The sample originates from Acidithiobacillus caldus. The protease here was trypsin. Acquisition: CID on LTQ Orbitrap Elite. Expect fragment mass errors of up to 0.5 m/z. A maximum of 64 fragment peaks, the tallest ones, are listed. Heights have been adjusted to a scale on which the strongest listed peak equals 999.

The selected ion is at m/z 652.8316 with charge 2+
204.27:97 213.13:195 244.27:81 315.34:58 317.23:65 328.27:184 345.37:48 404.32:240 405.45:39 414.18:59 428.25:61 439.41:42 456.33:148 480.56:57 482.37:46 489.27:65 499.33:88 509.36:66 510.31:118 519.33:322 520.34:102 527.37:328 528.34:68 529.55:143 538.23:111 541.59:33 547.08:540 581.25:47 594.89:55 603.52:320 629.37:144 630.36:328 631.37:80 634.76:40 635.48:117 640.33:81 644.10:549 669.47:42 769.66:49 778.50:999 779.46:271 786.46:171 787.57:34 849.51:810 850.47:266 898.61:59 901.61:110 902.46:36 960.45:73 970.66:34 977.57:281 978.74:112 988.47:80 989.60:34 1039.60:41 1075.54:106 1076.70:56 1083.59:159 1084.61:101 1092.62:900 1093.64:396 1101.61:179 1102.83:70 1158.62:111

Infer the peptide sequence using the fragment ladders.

Neutral precursor mass: 1303.649 Da, from m/z 652.8316 at charge 2+.

We read the y series from the C-terminus, starting from water plus a proton (19.018):
y2 204.27: +185.25 = possibly A + N, or G + K/Q (order not shown)
y3 317.23: +112.96 = L/I
y4 404.32: +87.09 = S
y5 519.33: +115.01 = D
y7 778.50: +259.17 = possibly C + R, or K/Q + M (order not shown)
y8 849.51: +71.01 = A
y9 977.57: +128.06 = K/Q
y10 1092.62: +115.05 = D
MH+ - last y ion: 212.04 = possibly D + P, or L/I + V (order not shown)

b fragments, read from the N-terminus, starting with one proton (1.007):
b2 213.13: +212.12 = possibly D + P, or L/I + V (order not shown)
b3 328.27: +115.14 = D
b4 456.33: +128.06 = K/Q
b5 527.37: +71.04 = A
b7 786.46: +259.09 = possibly C + R, or K/Q + M (order not shown)
b8 901.61: +115.15 = D
b9 988.47: +86.86 = S
b10 1101.61: +113.14 = L/I
b11 1158.62: +57.01 = G
What remains between the final b ion and the whole peptide (MH+, less water)? 128.03 = K/Q

These steps get as far as [212.12]D(K/Q)A[259.09]DSLG(K/Q), leaving the gaps open. Read L as L or I.

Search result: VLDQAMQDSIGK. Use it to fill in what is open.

- VL: calculated 212.152, observed 212.12
- MQ: calculated 259.099, observed 259.09
Whole peptide: calculated 1303.644 Da, measured 1303.649.

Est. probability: 99%
Assignments:
- 204.27: y2
- 317.23: y3
- 404.32: y4
- 519.33: y5
- 778.50: y7
- 849.51: y8
- 977.57: y9
- 489.27: y9^2+
- 1092.62: y10
- 547.08: y10^2+
- 603.52: y11^2+
- 213.13: b2
- 328.27: b3
- 456.33: b4
- 527.37: b5
- 786.46: b7
- 901.61: b8
- 988.47: b9
- 1101.61: b10
- 1158.62: b11
- 629.37: y6-H2O
- 1075.54: y10-NH3
- 439.41: b4-NH3
- 509.36: b5-H2O
- 510.31: b5-NH3
- 640.33: b6-H2O
- 1083.59: b10-H2O
- 428.25: a4
- 499.33: a5
- 630.36: y6-NH3 or a6
- 644.10: p-H2O^2+
- 405.45: y4 isotope
- 520.34: y5 isotope
- 528.34: b5 isotope
- 779.46: y7 isotope
- 787.57: b7 isotope
- 850.47: y8 isotope
- 902.46: b8 isotope
- 978.74: y9 isotope
- 989.60: b9 isotope
- 1076.70: y10-NH3 isotope
- 1093.64: y10 isotope